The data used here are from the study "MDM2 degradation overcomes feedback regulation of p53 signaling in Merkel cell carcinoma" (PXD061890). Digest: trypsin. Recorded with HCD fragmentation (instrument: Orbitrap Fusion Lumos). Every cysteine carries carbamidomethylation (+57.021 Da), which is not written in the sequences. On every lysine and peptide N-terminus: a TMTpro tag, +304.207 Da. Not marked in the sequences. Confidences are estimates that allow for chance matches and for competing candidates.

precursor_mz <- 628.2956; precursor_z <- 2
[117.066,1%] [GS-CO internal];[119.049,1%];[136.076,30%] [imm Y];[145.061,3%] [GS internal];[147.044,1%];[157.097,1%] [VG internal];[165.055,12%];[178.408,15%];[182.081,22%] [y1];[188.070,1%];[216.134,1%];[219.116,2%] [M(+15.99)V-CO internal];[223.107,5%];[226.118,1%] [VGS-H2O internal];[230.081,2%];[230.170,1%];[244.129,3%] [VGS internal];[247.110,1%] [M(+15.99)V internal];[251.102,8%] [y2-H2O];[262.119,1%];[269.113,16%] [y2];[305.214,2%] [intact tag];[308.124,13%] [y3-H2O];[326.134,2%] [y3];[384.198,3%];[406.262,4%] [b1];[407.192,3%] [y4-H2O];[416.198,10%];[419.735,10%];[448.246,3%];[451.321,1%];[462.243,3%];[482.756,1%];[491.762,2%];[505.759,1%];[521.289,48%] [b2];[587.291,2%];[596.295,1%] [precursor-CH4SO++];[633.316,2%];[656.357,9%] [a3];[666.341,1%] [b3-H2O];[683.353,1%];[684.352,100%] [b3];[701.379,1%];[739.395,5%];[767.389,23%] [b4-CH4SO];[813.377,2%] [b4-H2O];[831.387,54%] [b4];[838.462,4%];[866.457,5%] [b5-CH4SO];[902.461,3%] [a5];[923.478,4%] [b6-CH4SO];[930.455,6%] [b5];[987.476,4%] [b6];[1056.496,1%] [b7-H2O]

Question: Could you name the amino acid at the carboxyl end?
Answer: Y, tyrosine.

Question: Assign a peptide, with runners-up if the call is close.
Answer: TDYM(+15.99)VGSY, 0.99